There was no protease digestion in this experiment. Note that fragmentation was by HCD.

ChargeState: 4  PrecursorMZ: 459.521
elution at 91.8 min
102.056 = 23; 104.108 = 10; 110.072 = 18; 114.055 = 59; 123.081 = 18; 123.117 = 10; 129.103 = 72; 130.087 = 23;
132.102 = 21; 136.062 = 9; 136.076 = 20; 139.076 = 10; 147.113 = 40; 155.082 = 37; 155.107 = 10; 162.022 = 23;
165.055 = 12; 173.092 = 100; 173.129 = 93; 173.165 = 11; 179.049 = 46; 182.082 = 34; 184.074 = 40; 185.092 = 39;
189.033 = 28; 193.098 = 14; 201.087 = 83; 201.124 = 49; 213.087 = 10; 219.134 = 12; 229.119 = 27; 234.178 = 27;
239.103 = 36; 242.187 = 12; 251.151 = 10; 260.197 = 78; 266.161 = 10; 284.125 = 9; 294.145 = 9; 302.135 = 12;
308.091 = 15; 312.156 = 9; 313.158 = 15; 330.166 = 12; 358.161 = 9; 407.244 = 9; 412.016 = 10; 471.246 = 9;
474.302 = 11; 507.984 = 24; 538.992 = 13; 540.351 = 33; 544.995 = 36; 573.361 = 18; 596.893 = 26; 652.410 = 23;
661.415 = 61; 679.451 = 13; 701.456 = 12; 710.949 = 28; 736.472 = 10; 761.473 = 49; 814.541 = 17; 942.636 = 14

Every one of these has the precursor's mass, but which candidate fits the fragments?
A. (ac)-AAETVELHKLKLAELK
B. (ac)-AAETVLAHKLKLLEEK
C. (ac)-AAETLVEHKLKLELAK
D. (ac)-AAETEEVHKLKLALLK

It's A: (ac)-AAETVELHKLKLAELK. Matched b and y ions per candidate: 15 for A, 8 for B, 12 for C and 8 for D.

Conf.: secure, 99%
Assignments:
y1: 147.113
y2: 260.197
y5: 573.361
y6: 701.456
y7: 814.541
y8: 942.636
y9++: 540.351
y10++: 596.893
y11++: 661.415
y12++: 710.949
y12+++: 474.302
y13++: 761.473
y13+++: 507.984
b1: 114.055
b2: 185.092
y1-H2O: 129.103
y1-NH3: 130.087
y2-H2O: 242.187
y11-H2O++: 652.410
internal AET-H2O: 284.125
internal AET: 302.135
internal ETV-H2O: 312.156
internal ETV: 330.166
imm. E: 102.056
imm. H: 110.072